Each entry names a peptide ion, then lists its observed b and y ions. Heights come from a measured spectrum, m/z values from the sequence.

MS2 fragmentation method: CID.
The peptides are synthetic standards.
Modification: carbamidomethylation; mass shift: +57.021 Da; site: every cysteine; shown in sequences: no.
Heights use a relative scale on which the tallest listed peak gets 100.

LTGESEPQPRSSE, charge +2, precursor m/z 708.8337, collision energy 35
215.139 1 b2
401.203 5 b4
465.220 1 y8 2+
478.226 3 y4
488.235 3 b5
508.736 11 y9 2+
548.275 2 b10 2+
573.257 4 y10 2+
575.278 68 y5
591.791 4 b11 2+
601.768 16 y11 2+
617.278 29 b6
635.307 26 b12 2+
652.292 10 y12 2+
800.390 100 y7
842.389 32 b8
929.432 10 y8
1016.464 20 y9
1095.543 4 b10
1145.507 2 y10
1182.575 2 b11
1202.528 8 y11
1269.607 1 b12

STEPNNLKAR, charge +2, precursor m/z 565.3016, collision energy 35
175.119 2 y1
189.087 2 b2
246.156 4 y2
301.193 3 y5 2+
358.214 3 y6 2+
374.251 6 y3
406.741 100 y7 2+
442.727 2 b8 2+
471.262 12 y8 2+
487.335 9 y4
521.786 8 y9 2+
529.225 2 b5
601.378 5 y5
643.268 3 b6
715.421 5 y6
756.352 2 b7
812.474 65 y7
941.516 6 y8
955.484 3 b9

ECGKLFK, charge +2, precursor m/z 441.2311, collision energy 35
376.710 100 y6 2+
407.265 50 y3
592.382 100 y5
735.349 100 b6

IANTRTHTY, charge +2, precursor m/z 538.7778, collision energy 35
182.081 8 y1
185.128 4 b2
283.129 32 y2
299.171 2 b3
397.717 17 b7 2+
400.219 2 b4
420.188 6 y3
446.717 29 y7 2+
448.241 100 b8 2+
482.236 24 y8 2+
521.235 29 y4
556.320 9 b5
657.368 7 b6
677.337 8 y5
778.384 7 y6
794.427 55 b7
892.427 17 y7
895.474 1 b8
963.464 4 y8

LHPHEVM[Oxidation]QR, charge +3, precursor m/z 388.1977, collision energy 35
243.135 2 b4 2+
251.150 29 b2
303.178 1 y2
307.656 2 b5 2+
357.190 5 b6 2+
408.195 2 y6 2+
450.213 3 y3
456.721 100 y7 2+
485.262 3 b4
494.737 2 b8 2+
525.251 5 y8 2+
549.281 2 y4
678.324 3 y5